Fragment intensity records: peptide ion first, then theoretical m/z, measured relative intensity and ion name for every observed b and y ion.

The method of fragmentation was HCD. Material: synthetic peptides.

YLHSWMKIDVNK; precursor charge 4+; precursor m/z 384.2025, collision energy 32
m/z = 147.113; y = 82; assignment = y1
m/z = 261.156; y = 79; assignment = y2
m/z = 294.671; y = 4; assignment = y5^2
m/z = 358.719; y = 15; assignment = y6^2
m/z = 360.224; y = 52; assignment = y3
m/z = 414.214; y = 39; assignment = b3
m/z = 419.885; y = 49; assignment = y10^3
m/z = 424.239; y = 14; assignment = y7^2
m/z = 457.580; y = 15; assignment = y11^3
m/z = 475.251; y = 98; assignment = y4
m/z = 517.279; y = 4; assignment = y8^2
m/z = 560.795; y = 33; assignment = y9^2
m/z = 588.335; y = 100; assignment = y5
m/z = 629.324; y = 28; assignment = y10^2
m/z = 716.430; y = 38; assignment = y6
m/z = 818.365; y = 5; assignment = b6
m/z = 847.471; y = 23; assignment = y7

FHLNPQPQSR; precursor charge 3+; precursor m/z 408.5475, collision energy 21
m/z = 175.119; y = 1; assignment = y1
m/z = 244.135; y = 10; assignment = y4^2
m/z = 256.634; y = 1; assignment = b4^2
m/z = 262.151; y = 2; assignment = y2
m/z = 285.135; y = 5; assignment = b2
m/z = 305.161; y = 14; assignment = b5^2
m/z = 356.690; y = 6; assignment = y6^2
m/z = 369.190; y = 4; assignment = b6^2
m/z = 390.210; y = 3; assignment = y3
m/z = 398.219; y = 5; assignment = b3
m/z = 417.716; y = 1; assignment = b7^2
m/z = 487.262; y = 100; assignment = y4
m/z = 512.262; y = 41; assignment = b4
m/z = 609.314; y = 2; assignment = b5
m/z = 615.321; y = 1; assignment = y5
m/z = 712.374; y = 1; assignment = y6
m/z = 737.373; y = 3; assignment = b6

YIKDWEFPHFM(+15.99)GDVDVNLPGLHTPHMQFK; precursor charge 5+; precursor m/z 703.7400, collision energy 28
m/z = 147.113; y = 11; assignment = y1
m/z = 277.155; y = 7; assignment = b2
m/z = 294.181; y = 10; assignment = y2
m/z = 422.240; y = 4; assignment = y3
m/z = 431.557; y = 18; assignment = y11^3
m/z = 444.723; y = 2; assignment = y7^2
m/z = 507.266; y = 4; assignment = y13^3
m/z = 513.253; y = 5; assignment = y8^2
m/z = 520.277; y = 6; assignment = b4
m/z = 553.280; y = 6; assignment = y4
m/z = 561.582; y = 4; assignment = b13^3
m/z = 569.795; y = 3; assignment = y9^2
m/z = 598.306; y = 12; assignment = y10^2
m/z = 646.832; y = 100; assignment = y11^2
m/z = 690.339; y = 7; assignment = y5
m/z = 703.374; y = 20; assignment = y12^2
m/z = 760.396; y = 10; assignment = y13^2
m/z = 787.392; y = 17; assignment = y6
m/z = 835.398; y = 10; assignment = b6
m/z = 841.869; y = 9; assignment = b13^2
m/z = 888.440; y = 12; assignment = y7
m/z = 891.403; y = 7; assignment = b14^2
m/z = 942.451; y = 6; assignment = b24^3
m/z = 948.917; y = 25; assignment = b15^2
m/z = 982.467; y = 9; assignment = b7
m/z = 998.451; y = 13; assignment = b16^2
m/z = 1025.499; y = 6; assignment = y8
m/z = 1055.472; y = 10; assignment = b17^2
m/z = 1138.583; y = 3; assignment = y9

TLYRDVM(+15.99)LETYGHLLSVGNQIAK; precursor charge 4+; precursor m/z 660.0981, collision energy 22
m/z = 147.113; y = 9; assignment = y1
m/z = 215.139; y = 24; assignment = b2
m/z = 448.221; y = 25; assignment = b7^2
m/z = 504.763; y = 9; assignment = b8^2
m/z = 569.284; y = 14; assignment = b9^2
m/z = 570.284; y = 14; assignment = b14^3
m/z = 581.653; y = 4; assignment = y16^3
m/z = 607.978; y = 3; assignment = b15^3
m/z = 618.857; y = 5; assignment = y12^2
m/z = 630.357; y = 14; assignment = y6
m/z = 630.664; y = 8; assignment = y17^3
m/z = 649.330; y = 10; assignment = b5
m/z = 700.388; y = 9; assignment = y13^2
m/z = 729.425; y = 6; assignment = y7
m/z = 748.399; y = 8; assignment = b6
m/z = 750.912; y = 47; assignment = y14^2
m/z = 808.418; y = 100; assignment = y21^3
m/z = 815.433; y = 26; assignment = y15^2
m/z = 816.457; y = 19; assignment = y8
m/z = 846.112; y = 4; assignment = y22^3
m/z = 854.922; y = 9; assignment = b14^2
m/z = 871.975; y = 27; assignment = y16^2
m/z = 895.434; y = 12; assignment = b7
m/z = 911.464; y = 7; assignment = b15^2
m/z = 945.493; y = 6; assignment = y17^2
m/z = 954.980; y = 10; assignment = b16^2
m/z = 1008.518; y = 5; assignment = b8